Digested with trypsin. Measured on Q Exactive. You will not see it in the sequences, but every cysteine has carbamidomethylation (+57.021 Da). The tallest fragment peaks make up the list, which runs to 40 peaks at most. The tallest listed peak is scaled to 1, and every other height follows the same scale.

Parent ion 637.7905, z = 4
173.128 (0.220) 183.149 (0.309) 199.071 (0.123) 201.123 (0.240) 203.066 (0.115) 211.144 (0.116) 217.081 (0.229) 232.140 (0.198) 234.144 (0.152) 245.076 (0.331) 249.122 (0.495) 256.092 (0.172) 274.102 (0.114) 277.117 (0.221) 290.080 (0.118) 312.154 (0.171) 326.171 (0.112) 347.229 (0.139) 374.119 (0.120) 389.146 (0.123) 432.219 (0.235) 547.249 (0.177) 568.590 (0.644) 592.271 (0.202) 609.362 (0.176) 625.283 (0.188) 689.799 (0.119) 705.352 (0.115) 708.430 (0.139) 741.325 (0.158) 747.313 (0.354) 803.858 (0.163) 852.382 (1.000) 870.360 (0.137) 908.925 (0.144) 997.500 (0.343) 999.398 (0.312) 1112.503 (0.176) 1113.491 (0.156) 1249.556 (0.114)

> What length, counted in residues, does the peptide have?
Length: 23 residues.

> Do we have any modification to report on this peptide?
No.

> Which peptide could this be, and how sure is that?
1) ASDEESLLPIDEHIEEGHDAEGR | 99%

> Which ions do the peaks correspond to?
852.382 y15++
568.590 y15+++
747.313 y13++
245.076 internal-DE
999.398 y9
183.149 internal-LP-CO
201.123 internal-SL
432.219 y4
217.081 internal-ES
173.128 internal-SL-CO
592.271 internal-PIDEH
232.140 y2
625.283 y11++
547.249 y5
1112.503 y10
256.092 b3-H2O
803.858 y14++
741.325 y7
908.925 y16++
870.360 y8
199.071 internal-ES-H2O
374.119 internal-DEE
689.799 y12++
211.144 internal-LP
203.066 internal-SD
705.352 internal-PIDEHI
1249.556 y11
274.102 b3
326.171 internal-PID

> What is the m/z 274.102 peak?
The signal at m/z 274.102 corresponds to b3, namely the first 3 residues (ASD), charge 1+.

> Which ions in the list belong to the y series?
y2, y4, y5, y7, y8, y9, y10, y11, y12, y13, y14, y15 and y16.

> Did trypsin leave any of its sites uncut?
Missed sites: 0.

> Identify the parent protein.
CDP-diacylglycerol--serine O-phosphatidyltransferase (pssA, Q9HVA3), residues 11 to 33.